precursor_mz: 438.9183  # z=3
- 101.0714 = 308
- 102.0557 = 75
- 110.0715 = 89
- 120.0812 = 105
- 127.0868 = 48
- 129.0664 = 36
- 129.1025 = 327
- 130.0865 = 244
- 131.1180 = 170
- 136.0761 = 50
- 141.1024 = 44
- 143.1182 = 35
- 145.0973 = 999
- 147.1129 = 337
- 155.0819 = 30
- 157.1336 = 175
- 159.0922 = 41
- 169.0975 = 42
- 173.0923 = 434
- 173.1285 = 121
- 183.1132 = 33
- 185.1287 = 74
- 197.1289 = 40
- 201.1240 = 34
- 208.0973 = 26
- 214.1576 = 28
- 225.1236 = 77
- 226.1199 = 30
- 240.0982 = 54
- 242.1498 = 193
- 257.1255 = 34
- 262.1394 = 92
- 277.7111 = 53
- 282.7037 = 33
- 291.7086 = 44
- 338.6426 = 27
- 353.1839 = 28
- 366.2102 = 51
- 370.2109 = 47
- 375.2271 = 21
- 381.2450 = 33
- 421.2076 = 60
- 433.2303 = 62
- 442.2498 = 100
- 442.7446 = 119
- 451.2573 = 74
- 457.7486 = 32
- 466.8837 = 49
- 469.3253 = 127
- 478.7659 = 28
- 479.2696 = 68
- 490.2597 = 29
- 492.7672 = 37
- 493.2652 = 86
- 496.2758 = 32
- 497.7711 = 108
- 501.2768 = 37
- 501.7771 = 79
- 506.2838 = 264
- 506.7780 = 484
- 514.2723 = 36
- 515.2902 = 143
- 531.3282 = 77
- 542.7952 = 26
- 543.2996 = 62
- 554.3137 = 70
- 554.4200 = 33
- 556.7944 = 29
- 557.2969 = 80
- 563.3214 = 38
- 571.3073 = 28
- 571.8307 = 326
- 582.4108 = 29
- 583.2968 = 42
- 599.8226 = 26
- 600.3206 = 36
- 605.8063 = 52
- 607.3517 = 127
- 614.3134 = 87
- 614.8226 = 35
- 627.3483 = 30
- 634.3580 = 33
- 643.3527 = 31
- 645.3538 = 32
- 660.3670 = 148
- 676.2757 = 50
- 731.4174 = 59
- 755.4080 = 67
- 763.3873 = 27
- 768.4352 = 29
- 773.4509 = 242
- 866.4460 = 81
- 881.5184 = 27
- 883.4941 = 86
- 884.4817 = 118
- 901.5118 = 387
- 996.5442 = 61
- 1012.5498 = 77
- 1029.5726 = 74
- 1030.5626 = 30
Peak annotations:
101.0714,imm(Q)
102.0557,imm(E)
129.1025,y1-H2O+
130.0865,y1-NH3+
145.0973,a2+
147.1129,y1+
155.0819,b2-H2O+
157.1336,int AL-CO
173.0923,b2+
185.1287,int AL
214.1576,int LQ-CO
242.1498,int LQ
257.1255,int QQ
262.1394,y2+
370.2109,int LQQ
375.2271,y3+
442.2498,y7-H2O++
442.7446,y7-NH3++
451.2573,y7++
506.2838,y8-H2O++
506.7780,y8-NH3++
515.2902,y8++
531.3282,y4+
563.3214,y9-NH3++
571.8307,y9++
607.3517,y10++
660.3670,y5+
773.4509,y6+
883.4941,y7-H2O+
884.4817,y7-NH3+
901.5118,y7+
1012.5498,y8-NH3+
1029.5726,y8+
What it could be:
1) TALQQLERIDK (confident, 99%)
Modifications: none; Formula: C56H99N17O19; Calculated monoisotopic mass: 1313.7303 Da; Share of listed intensity explained: 65%; Bonds covered: 10 of 10; Protein's organism: Mus musculus; Precursor neutral mass: 1313.733 Da

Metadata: Biological source: Mus musculus. Sample conditions: strain: C57BL/10J; extract: SDS lysate, MED FASP LysC and trypsin digest. The digestion used trypsin. MS/MS on Q Exactive HF, fragmentation by HCD.